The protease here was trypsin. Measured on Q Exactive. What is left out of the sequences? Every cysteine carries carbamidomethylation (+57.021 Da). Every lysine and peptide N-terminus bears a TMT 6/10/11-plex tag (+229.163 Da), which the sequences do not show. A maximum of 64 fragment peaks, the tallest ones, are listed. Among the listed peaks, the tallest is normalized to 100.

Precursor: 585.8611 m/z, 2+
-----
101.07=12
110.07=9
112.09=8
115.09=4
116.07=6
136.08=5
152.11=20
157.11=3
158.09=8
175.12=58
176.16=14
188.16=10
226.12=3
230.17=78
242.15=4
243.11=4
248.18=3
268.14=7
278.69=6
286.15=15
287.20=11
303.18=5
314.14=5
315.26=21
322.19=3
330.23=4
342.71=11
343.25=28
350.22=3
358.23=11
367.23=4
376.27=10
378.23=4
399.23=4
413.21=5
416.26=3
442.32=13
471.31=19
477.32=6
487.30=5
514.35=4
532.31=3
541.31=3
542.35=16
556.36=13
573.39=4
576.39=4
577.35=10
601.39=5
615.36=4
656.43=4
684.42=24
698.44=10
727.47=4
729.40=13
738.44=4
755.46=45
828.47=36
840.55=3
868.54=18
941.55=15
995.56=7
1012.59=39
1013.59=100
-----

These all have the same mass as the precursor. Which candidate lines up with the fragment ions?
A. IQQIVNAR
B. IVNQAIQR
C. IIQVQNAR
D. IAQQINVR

Answer: B (IVNQAIQR).

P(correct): 99%
Ion assignments: Q immonium = 101.07, R-NH3 immonium = 112.09, y1-H2O = 157.11, y1-NH3 = 158.09, y1 = 175.12, intact tag = 230.17, y2-NH3 = 286.15, y2 = 303.18, NQA internal = 314.14, a1 = 315.26, b1 = 343.25, y3-NH3 = 399.23, VNQA internal = 413.21, y3 = 416.26, b2 = 442.32, y4 = 487.30, b3 = 556.36, p-NH3++ = 577.35, y5 = 615.36, a4 = 656.43, b4 = 684.42, a5 = 727.47, y6 = 729.40, b5-NH3 = 738.44, b5 = 755.46, y7 = 828.47, a6 = 840.55, b6 = 868.54